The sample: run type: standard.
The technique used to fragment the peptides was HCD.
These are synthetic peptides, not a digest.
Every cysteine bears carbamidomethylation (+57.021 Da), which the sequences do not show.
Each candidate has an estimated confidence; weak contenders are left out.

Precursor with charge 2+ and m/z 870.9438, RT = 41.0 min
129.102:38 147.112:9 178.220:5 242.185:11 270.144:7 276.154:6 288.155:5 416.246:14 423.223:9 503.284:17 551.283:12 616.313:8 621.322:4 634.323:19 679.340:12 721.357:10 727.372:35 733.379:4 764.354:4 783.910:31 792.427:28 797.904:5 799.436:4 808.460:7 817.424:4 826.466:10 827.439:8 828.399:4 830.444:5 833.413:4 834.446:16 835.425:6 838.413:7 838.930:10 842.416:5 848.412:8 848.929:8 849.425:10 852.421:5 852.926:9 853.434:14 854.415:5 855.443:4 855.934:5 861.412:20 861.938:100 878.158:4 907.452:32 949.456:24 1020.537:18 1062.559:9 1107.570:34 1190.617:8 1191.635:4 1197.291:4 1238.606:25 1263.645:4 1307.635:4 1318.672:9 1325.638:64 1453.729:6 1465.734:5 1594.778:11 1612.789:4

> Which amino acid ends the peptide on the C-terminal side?
Lysine [K].

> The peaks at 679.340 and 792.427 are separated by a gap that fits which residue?
Gap of 113.087 observed, consistent with residue mass 113.084 for leucine or isoleucine (L/I).

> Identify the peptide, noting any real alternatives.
{"SSLKSMSLDLQQFEK": "99%"}

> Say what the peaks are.
861.938 precursor-H2O^2 | 1325.638 y11 | 129.102 y1-H2O | 727.372 y12^2 | 1107.570 y9 | 907.452 y7 | 783.910 y13^2 | 792.427 y6 | 1238.606 y10 | 949.456 b9 | 634.323 b6 | 1020.537 y8 | 503.284 b5 | 834.446 b8 | 416.246 b4 | 551.283 y4 | 679.340 y5 | 1594.778 b14 | 242.185 LK internal | 721.357 b7 | 1318.672 b12 | 423.223 y3 | 147.112 y1 | 1062.559 b10 | 1190.617 b11 | 827.439 y14^2 | 616.313 b6-H2O | 270.144 b3-H2O | 1453.729 y12 | 276.154 y2 | 1465.734 b13 | 797.904 b14^2 | 288.155 b3 | 733.379 b13^2 | 1307.635 y11-H2O | 817.424 b8-NH3

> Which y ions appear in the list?
y1, y2, y3, y4, y5, y6, y7, y8, y9, y10, y11, y12, y13 and y14.